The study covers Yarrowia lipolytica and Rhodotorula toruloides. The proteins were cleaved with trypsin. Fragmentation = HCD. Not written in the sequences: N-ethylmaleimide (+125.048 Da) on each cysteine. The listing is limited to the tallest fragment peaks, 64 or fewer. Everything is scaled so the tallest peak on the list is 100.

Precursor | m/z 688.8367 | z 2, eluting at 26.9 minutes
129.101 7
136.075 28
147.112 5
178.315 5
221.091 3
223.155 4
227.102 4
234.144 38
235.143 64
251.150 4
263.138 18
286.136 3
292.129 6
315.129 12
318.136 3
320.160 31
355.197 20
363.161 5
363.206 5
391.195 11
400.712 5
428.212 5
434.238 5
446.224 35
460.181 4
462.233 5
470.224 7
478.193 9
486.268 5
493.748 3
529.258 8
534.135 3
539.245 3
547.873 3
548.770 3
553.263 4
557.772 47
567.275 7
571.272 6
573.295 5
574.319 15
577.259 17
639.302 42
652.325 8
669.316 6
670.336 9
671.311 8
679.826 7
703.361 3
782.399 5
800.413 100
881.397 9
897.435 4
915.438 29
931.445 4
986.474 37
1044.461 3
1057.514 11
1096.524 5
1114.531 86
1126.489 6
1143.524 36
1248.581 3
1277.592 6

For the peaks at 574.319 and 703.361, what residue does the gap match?
The spacing of 129.042 matches glutamate (E), whose residue mass is 129.043.

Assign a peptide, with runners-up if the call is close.
VYGAADPEKPDSK
Certainty: confident, 99%

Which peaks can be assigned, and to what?
y1-H2O	129.101
imm(Y)	136.075
y1	147.112
int YG	221.091
int PE	227.102
y2	234.144
a2	235.143
b2	263.138
int YGA	292.129
int GAAD	315.129
b3	320.160
int PEK	355.197
b4	391.195
y7++	400.712
y4-H2O	428.212
a5	434.238
y4	446.224
b5	462.233
int DPEK	470.224
y9++	493.748
y10++	529.258
y11-H2O++	548.770
y11++	557.772
int PEKPD	567.275
y5	574.319
b6	577.259
y12++	639.302
precursor-H2O++	679.826
y6	703.361
y7-H2O	782.399
y7	800.413
y8-H2O	897.435
y8	915.438
b9	931.445
y9	986.474
y10	1057.514
y11-H2O	1096.524
y11	1114.531
b11	1143.524
y12	1277.592

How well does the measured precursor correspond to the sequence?
Expected m/z 688.8383; deviation -2.3 ppm.